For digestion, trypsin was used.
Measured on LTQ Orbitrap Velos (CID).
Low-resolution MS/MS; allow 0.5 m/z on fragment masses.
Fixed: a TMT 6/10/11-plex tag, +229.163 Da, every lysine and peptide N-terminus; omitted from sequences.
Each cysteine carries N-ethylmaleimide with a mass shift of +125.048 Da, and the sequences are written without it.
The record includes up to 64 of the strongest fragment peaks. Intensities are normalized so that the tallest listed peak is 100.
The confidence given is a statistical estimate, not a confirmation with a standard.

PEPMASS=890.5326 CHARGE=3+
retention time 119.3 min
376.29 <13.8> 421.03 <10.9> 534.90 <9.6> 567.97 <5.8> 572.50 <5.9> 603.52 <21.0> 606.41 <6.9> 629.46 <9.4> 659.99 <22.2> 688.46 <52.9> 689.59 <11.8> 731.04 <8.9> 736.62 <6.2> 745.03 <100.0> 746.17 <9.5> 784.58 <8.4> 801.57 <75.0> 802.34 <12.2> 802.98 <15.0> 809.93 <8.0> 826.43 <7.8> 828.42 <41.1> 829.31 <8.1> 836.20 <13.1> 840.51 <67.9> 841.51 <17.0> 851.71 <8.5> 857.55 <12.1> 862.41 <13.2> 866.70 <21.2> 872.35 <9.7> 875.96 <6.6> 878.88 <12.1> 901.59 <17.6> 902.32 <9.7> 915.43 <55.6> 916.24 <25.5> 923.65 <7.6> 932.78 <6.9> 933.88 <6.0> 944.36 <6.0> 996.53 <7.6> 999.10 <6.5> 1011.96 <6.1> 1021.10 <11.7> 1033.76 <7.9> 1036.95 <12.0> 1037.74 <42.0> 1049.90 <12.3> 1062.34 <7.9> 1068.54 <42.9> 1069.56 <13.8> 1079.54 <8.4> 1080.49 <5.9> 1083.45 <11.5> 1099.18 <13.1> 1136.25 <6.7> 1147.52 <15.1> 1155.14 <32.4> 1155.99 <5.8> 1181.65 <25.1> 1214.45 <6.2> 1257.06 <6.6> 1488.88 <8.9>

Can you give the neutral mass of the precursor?
With 1.00728 as the proton mass, (m/z − 1.00728) × 3 = 2668.576 Da.

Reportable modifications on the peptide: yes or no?
No.

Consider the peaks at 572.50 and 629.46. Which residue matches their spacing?
The interval measures 56.96 and matches glycine (G), residue mass 57.02.

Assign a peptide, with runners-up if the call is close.
FKTVAEALGILCPNGPVK
Confidence: high, 99%
Could also be: none

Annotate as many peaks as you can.
376.29 y1 +K
572.50 y3 +PV
629.46 y4 +G
840.51 y6 +PN
421.03 y6 2+
1068.54 y7 +C
534.90 y7 2+
1181.65 y8 +L
567.97 b6 2+
603.52 b7 2+ +A
659.99 b8 2+ +L
688.46 b9 2+ +G
1488.88 b10 +I
745.03 b10 2+
801.57 b11 2+ +L
915.43 b12 2+ +C
1021.10 b14 2+ +PN
1049.90 b15 2+ +G
1147.52 y17 2+ or b17 2+
841.51 y6 isotope
1069.56 y7 isotope

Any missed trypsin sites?
Missed after K2; count 1.

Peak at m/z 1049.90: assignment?
That peak, m/z 1049.90, is b15 2+: the first 15 residues (FKTVAEALGILCPNG), charge 2+.